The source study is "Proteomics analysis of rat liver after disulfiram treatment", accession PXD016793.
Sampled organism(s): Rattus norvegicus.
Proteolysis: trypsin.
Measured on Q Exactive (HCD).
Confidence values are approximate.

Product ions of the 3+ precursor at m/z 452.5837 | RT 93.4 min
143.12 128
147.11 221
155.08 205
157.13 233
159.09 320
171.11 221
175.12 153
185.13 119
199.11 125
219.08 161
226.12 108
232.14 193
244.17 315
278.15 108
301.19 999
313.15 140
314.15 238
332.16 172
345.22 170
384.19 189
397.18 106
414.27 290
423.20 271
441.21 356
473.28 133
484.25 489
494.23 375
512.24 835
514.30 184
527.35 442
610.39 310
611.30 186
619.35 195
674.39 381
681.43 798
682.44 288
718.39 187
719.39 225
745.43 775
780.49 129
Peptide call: PTGGAGAVAM[+15.9949]LIGPK
Assignment confidence: 99%
Competing matches: none found
Molecular formula: C59H102N16O18S
Precursor error: +1.0 ppm
Share of listed intensity explained: 71%
Cleavages seen: 12 of 14
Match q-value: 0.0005
From protein: Hydroxymethylglutaryl-CoA synthase, mitochondrial (Hmgcs2, P22791)
Protein positions: 207-221
Precursor neutral mass: 1354.729 Da
Peak identities: y3 (301.19); b7 (512.24); y7-CH4SO (681.43); y7 (745.43); a7 (484.25); y5 (527.35); y6 (674.39); b7-H2O (494.23); b6 (441.21); y2 (244.17); y6-CH4SO (610.39); y4 (414.27); b6-H2O (423.20); a2 (171.11); y1 (147.11); int GP (155.08); b5 (384.19); int AM[+15.9949]L (332.16); int AM[+15.9949] (219.08); b4 (313.15); y8-CH4SO (780.49); b2 (199.11)